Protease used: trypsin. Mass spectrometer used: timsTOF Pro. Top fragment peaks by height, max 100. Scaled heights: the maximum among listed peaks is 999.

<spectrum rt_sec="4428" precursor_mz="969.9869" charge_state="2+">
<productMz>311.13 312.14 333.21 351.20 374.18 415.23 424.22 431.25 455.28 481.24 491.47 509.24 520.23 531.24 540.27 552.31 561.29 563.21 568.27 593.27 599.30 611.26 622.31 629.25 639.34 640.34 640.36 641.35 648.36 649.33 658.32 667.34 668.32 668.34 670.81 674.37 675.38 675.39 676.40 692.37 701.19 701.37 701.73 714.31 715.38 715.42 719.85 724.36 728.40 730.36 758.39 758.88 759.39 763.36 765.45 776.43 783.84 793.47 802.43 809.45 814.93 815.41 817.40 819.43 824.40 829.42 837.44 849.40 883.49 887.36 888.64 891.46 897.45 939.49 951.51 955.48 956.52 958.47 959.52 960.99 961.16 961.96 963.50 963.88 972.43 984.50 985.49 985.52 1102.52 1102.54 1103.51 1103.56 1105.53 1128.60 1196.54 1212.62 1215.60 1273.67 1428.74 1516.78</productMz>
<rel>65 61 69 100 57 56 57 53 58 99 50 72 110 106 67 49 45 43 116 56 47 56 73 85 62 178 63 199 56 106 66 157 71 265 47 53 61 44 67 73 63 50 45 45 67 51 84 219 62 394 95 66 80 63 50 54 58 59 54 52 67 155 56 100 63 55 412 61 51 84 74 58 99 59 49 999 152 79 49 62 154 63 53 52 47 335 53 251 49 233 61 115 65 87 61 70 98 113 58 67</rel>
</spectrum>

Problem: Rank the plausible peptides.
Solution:
1. FYLSGVGLFPQPLDTER (prob. 99%)

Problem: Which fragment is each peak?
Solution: 311.13 is b2 | 415.23 is internal GLFP | 424.22 is b3 | 520.23 is y4 | 540.27 is a5 | 568.27 is b5 | 649.33 is b6-H2O | 667.34 is b6 | 724.36 is b7 | 730.36 is y6 | 758.39 is y14 2+ | 809.45 is a8 | 814.93 is y15 2+ | 819.43 is b8-H2O | 837.44 is b8 | 955.48 is y8 | 956.52 is a9 | 960.99 is precursor-H2O 2+ | 984.50 is b9 | 1102.54 is y9 | 1215.60 is y10 | 1428.74 is y13 | 1516.78 is b14-H2O

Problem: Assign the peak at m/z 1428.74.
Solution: The signal at m/z 1428.74 corresponds to y13, namely the last 13 residues (GVGLFPQPLDTER), charge 1+.

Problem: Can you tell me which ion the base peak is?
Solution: The identity of the m/z 955.48 peak is y8: the last 8 residues (PQPLDTER), charge 1+.

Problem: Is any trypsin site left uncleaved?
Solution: Missed sites: 0.

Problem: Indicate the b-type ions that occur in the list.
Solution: b2, b3, b5, b6, b7, b8 and b9.